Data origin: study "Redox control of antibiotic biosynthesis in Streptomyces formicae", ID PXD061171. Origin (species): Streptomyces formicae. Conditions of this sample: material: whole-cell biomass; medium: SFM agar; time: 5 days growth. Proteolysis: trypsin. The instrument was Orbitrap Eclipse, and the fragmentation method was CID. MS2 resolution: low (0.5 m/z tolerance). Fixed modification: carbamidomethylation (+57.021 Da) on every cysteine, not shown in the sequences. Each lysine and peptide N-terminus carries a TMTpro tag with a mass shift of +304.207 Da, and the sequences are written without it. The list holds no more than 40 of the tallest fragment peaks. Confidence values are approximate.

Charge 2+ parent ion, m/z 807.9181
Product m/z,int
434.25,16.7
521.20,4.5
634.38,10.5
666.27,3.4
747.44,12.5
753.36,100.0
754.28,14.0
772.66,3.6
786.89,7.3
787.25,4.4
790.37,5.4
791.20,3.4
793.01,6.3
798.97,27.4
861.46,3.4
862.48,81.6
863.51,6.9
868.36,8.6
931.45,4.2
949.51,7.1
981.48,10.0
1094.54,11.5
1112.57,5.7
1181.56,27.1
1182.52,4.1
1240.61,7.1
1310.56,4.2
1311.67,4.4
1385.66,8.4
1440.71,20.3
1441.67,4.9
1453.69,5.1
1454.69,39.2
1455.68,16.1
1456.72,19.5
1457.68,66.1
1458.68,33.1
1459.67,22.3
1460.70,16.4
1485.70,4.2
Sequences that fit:
- ESLLDSYQAER	secure, 99%
PTMs: only the fixed ones | Molecular formula: C63[13C]7H112N16[15N]2O25 | Calculated monoisotopic mass: 1613.8222 Da | Explained intensity: 59% | Cleavages seen: 10 of 10 | From protein: Salicylate hydroxylase (KY5_5906c, A0A291QHG2) | Position in protein: 322-332
Assigned peaks:
y5: 666.27
y6: 753.36
y7: 868.36
y8: 981.48
y9: 1094.54
y10: 1181.56
b1: 434.25
b2: 521.20
b3: 634.38
b4: 747.44
b5: 862.48
b6: 949.51
b7: 1112.57
b8: 1240.61
b9: 1311.67
b10: 1440.71
b6-H2O: 931.45
precursor-H2O²⁺: 798.97
y6 M+1: 754.28
b5 M+1: 863.51
y10 M+1: 1182.52
b10 M+1: 1441.67